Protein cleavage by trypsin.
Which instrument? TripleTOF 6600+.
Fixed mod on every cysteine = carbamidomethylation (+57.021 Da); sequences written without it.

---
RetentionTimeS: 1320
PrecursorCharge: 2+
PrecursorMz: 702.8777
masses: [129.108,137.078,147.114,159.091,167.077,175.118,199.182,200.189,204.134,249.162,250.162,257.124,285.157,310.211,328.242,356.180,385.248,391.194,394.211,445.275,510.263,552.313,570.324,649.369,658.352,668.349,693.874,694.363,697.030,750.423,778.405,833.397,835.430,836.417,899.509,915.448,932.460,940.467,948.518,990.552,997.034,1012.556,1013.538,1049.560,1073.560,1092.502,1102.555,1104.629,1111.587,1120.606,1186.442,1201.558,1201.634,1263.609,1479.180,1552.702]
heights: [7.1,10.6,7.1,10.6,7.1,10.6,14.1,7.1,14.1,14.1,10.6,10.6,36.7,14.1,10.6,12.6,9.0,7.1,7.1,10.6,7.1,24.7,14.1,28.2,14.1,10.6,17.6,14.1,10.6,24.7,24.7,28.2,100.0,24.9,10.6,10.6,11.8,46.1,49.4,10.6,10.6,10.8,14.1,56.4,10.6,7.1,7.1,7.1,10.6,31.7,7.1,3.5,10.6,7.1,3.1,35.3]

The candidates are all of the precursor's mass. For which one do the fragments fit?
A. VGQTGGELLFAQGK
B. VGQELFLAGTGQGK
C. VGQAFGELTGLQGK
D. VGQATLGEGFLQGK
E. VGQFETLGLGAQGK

Chosen: D (VGQATLGEGFLQGK).

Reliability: 0.99
Peak labels: 147.114 -> y1 +K; 204.134 -> y2 +G; 445.275 -> y4 +LQ; 649.369 -> y6 +GF; 778.405 -> y7 +E; 835.430 -> y8 +G; 948.518 -> y9 +L; 1049.560 -> y10 +T; 1120.606 -> y11 +A; 285.157 -> b3 +VGQ; 570.324 -> b6 +ATL; 1073.560 -> b11; 1201.634 -> b12 +Q; 552.313 -> b6-H2O; 693.874 -> prec-H2O^2; 694.363 -> prec-NH3^2; 257.124 -> int. GQA